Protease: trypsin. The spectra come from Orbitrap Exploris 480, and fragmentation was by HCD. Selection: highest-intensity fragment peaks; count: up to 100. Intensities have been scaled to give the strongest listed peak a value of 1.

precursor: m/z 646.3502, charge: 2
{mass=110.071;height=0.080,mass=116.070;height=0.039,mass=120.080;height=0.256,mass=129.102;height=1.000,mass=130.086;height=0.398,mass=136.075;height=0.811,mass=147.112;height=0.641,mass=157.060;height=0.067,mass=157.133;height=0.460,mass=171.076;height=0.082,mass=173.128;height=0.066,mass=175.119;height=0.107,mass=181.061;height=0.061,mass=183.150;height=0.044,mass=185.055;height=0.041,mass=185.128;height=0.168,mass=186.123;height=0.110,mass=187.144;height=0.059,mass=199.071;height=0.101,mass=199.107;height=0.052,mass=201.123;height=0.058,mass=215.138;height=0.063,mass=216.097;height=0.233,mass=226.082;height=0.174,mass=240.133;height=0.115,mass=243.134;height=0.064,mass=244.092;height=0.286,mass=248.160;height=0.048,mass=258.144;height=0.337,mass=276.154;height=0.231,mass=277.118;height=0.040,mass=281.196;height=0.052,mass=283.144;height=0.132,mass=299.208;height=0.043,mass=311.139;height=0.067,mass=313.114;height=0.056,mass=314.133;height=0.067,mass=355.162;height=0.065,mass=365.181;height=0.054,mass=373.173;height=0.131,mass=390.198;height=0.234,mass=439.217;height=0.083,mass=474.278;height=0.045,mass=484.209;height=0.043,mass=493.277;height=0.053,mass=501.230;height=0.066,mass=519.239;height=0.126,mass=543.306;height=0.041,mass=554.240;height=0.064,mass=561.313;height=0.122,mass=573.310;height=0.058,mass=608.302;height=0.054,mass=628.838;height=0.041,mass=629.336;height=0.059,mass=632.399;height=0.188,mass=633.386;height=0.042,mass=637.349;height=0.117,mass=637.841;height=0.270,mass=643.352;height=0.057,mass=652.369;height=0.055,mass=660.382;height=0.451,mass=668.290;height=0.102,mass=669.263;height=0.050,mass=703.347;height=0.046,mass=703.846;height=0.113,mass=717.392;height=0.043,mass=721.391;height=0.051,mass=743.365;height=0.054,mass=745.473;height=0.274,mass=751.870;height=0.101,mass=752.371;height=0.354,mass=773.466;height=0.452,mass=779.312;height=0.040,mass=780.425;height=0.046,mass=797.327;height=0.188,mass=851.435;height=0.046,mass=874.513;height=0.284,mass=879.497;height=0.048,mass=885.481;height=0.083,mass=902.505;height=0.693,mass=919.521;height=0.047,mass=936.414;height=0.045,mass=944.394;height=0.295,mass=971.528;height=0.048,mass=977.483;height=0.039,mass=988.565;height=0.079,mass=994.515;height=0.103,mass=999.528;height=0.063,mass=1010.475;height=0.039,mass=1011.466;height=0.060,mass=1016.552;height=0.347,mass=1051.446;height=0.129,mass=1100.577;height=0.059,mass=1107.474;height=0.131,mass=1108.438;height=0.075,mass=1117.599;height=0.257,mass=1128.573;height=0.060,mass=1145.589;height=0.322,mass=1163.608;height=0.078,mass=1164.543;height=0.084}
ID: RLGFSVLENEK - 99%
PTMs: none
Theoretical neutral mass: 1290.6932 Da
Cleavages seen: 7 of 10
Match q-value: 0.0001
Ion assignments:
120.080 → imm. F
129.102 → y1-H2O
130.086 → y1-NH3
147.112 → y1
258.144 → y2-H2O
276.154 → y2
373.173 → y3-NH3
390.198 → y3
474.278 → b4
501.230 → y4-H2O
519.239 → y4
543.306 → b5-H2O
561.313 → b5
637.349 → parent-H2O++
637.841 → parent-NH3++
643.352 → b6-NH3
660.382 → b6
745.473 → a7
773.466 → b7
874.513 → a8
885.481 → b8-NH3
902.505 → b8
999.528 → b9-NH3
1016.552 → b9
1117.599 → y10-H2O
1128.573 → b10-NH3
1145.589 → b10